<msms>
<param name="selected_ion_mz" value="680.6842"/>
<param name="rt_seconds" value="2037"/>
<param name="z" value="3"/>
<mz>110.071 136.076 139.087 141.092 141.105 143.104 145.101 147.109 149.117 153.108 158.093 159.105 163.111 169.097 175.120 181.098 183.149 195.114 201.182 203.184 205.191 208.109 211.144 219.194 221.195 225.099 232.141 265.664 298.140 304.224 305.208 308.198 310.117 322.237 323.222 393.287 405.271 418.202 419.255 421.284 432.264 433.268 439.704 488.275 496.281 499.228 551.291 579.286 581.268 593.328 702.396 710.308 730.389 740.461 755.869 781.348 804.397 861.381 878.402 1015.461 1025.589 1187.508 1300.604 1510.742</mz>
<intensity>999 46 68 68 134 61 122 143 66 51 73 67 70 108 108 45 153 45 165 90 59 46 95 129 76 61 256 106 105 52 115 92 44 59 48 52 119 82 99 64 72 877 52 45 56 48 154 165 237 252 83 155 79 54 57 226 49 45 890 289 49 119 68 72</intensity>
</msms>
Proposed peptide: (+304.21)-QPPLLGDHPAEYGEGR (high)
Mass error: -3.5 ppm; Cleavages seen: 13 of 15; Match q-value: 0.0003; From protein: Heteroous nuclear ribonucleoprotein L (HNRNPL, A0A452FHY4); Stretches of unproven order: P3-L4, G6-D7
Matched peaks: imm(H) (110.071), imm(Y) (136.076), y1-NH3 (158.093), internal PA (169.097), y1 (175.120), y3++ (181.098), internal PL-CO (183.149), internal PP (195.114), internal PL (211.144), y2 (232.141), internal PAE (298.140), internal PPL (308.198), internal GDH (310.117), a1 (405.271), y4 (418.202), internal PPLL (421.284), b1 (433.268), y8++ (439.704), internal PLLGD (496.281), y9-H2O++ (499.228), y5 (581.268), internal PPLLGD (593.328), y6 (710.308), b11++ (730.389), b4 (740.461), y14++ (755.869), y7 (781.348), y15++ (804.397), y8-NH3 (861.381), y8 (878.402), y9 (1015.461), b7 (1025.589), y11 (1187.508), y12 (1300.604), y14 (1510.742)

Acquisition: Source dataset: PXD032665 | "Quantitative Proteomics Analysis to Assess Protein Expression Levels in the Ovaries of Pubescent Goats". The sample material stems from Capra hircus. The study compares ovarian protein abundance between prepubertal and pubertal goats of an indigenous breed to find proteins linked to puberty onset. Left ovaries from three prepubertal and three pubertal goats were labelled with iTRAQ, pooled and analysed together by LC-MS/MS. enzyme=trypsin. The peptides were measured on Q Exactive HF.